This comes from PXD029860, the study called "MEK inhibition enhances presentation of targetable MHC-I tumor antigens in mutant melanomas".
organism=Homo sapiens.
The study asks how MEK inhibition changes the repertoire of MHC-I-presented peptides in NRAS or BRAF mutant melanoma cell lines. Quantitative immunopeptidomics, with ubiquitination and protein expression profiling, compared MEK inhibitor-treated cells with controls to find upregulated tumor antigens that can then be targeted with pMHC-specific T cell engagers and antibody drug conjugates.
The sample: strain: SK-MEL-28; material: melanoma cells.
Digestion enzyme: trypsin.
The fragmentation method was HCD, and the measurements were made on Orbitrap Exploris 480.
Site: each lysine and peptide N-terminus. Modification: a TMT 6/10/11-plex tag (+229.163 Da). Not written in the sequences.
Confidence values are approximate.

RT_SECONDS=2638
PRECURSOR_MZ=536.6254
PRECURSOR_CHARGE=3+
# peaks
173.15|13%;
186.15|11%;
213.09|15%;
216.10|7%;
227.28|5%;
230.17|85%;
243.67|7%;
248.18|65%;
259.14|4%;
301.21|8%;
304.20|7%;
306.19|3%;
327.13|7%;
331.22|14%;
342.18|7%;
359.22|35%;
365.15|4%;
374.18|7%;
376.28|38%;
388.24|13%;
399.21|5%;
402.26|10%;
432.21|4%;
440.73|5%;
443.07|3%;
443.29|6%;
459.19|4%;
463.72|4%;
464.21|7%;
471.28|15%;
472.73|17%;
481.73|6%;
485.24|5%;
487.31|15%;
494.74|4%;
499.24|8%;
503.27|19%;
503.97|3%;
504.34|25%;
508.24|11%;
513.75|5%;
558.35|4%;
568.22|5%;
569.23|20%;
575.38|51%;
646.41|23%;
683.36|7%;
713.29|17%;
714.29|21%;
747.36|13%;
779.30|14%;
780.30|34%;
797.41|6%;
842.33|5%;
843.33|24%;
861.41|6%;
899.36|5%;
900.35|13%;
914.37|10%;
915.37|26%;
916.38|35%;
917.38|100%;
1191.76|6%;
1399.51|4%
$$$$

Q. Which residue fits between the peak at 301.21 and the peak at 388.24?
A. Gap of 87.03 observed, consistent with residue mass 87.03 for serine (S).

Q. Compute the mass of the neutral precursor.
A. The expression (m/z − 1.00728) × 3 evaluates to 1606.854 Da.

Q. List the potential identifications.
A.
- ASM(ox)PDNTAAQK | 98%

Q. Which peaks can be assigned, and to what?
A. 230.17 = intact tag | 575.38 = y3 | 376.28 = y1 | 504.34 = y2 | 646.41 = y4 | 471.28 = b3-CH4SO | 487.31 = y2-NH3 | 747.36 = b5 | 388.24 = b2 | 301.21 = b1 | 683.36 = b5-CH4SO | 861.41 = b6 | 797.41 = b6-CH4SO | 558.35 = y3-NH3

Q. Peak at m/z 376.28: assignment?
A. For m/z 376.28, the assignment is y1: the last residue (K), charge 1+.

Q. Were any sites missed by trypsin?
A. Zero.

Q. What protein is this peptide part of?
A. Myosin-11 (MYH11, P35749), residues 370 to 380; number of other genes with the same peptide: 1.

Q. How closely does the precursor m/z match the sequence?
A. The calculated value is m/z 536.6203, and the resulting error is +9.5 ppm.